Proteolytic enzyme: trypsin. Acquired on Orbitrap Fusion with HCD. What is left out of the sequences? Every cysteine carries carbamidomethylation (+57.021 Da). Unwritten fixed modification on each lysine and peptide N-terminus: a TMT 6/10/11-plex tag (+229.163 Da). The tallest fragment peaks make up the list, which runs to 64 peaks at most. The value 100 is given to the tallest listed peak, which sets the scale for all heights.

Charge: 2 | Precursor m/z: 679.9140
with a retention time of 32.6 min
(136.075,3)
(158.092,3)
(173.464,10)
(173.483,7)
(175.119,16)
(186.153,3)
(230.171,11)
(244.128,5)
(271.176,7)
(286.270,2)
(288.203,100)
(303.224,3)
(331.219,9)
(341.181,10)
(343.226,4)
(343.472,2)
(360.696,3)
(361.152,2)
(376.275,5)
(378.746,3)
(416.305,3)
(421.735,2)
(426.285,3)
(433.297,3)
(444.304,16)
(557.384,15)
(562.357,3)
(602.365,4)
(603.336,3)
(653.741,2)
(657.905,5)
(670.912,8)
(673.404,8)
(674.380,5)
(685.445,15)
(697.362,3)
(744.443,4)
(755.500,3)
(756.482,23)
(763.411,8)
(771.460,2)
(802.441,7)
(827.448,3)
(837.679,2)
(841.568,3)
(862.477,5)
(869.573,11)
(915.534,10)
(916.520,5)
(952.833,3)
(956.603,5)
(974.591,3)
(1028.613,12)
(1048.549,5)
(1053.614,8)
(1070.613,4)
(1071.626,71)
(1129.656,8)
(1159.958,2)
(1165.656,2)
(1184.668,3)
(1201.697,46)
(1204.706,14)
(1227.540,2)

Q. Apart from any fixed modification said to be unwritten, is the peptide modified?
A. No modification to report.

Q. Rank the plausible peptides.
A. TIIQAISDLR (prob. 99%)

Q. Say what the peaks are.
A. 158.09 (y1-17) | 175.12 (y1) | 230.17 (tag ion) | 271.18 (y2-17) | 288.20 (y2) | 303.22 (a1) | 331.22 (b1) | 416.31 (a2) | 426.29 (b2-18) | 444.30 (b2) | 557.38 (b3) | 603.34 (y5) | 670.91 (precursor-18^2) | 674.38 (y6) | 685.45 (b4) | 756.48 (b5) | 802.44 (y7) | 841.57 (a6) | 869.57 (b6) | 915.53 (y8) | 956.60 (b7) | 1028.61 (y9) | 1053.61 (b8-18) | 1071.63 (b8)

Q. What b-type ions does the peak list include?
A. b1, b2, b3, b4, b5, b6, b7 and b8.

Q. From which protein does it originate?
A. Desiccation-related protein PCC13-62 (CHLRE_01g033300v5, A8HQR8), residues 218 to 227.

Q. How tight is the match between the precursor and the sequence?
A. The calculated m/z comes out at 679.9139, for an error of +0.2 ppm.

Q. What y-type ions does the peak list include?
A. y1, y2, y5, y6, y7, y8 and y9.